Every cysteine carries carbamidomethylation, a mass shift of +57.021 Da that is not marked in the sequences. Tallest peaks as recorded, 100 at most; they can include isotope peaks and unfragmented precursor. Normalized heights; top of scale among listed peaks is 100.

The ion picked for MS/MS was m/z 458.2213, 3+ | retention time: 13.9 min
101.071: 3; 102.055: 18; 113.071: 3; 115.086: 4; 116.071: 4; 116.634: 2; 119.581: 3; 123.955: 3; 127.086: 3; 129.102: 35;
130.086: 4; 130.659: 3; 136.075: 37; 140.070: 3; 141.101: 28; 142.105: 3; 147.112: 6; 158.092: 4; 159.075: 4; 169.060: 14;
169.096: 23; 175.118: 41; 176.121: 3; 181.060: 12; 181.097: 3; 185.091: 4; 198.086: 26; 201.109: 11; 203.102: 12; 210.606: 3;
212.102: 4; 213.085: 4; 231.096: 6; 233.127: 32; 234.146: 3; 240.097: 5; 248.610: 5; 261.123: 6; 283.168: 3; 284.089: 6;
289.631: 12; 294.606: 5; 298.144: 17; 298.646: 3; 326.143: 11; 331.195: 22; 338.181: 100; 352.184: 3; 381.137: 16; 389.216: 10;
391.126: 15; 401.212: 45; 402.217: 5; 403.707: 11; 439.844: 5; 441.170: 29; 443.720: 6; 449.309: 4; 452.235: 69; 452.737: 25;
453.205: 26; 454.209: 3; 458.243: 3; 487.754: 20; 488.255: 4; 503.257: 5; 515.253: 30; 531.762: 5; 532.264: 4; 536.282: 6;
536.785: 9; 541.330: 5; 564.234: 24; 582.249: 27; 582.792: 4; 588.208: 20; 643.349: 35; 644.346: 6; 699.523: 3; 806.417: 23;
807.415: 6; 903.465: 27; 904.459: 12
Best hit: EGDPAPYKNPER
Confidence: 0.99
Close rivals: none in contention
Modifications: none | Formula: C59H89N17O21 | Monoisotopic mass: 1371.6419 Da | Mass error: +0.1 ppm | Bond coverage: 8 of 11 | Source protein: Platelet glycoprotein VI (GP6, Q9HCN6) | Residues: 148-159 | Protein's organism: Homo sapiens | Observed mass: 1371.642 Da | Residues the ladder does not order: E1-D3, P10-E11
Assigned peaks: 102.055 (a1); 136.075 (immonium Y); 141.101 (internal-PA-CO); 142.105 (internal-PA-CO isotope); 158.092 (y1-NH3); 159.075 (a2); 169.060 (b2-H2O); 169.096 (internal-PA); 175.118 (y1); 176.121 (y1 isotope); 185.091 (internal-DP-CO); 201.109 (y3^2); 212.102 (internal-NP); 213.085 (internal-DP); 233.127 (internal-PY-CO); 261.123 (internal-PY); 284.089 (b3-H2O); 381.137 (b4-H2O); 389.216 (internal-PYK); 401.212 (y3); 402.217 (y3 isotope); 403.707 (y6^2); 443.720 (y7-NH3^2); 452.235 (y7^2); 452.737 (y7^2 isotope); 487.754 (y8^2); 488.255 (y8^2 isotope); 503.257 (internal-PYKN); 515.253 (y4); 536.282 (y9^2); 643.349 (y5); 644.346 (y5 isotope); 806.417 (y6); 807.415 (y6 isotope); 903.465 (y7)

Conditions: Organism(s): Homo sapiens. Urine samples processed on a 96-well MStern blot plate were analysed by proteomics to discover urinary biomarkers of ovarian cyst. Sample details: material: urine; method: MStern blot, Q Exactive, 75 min gradient, DDA. Proteins were subjected to digestion with trypsin. Ions fragmented via HCD.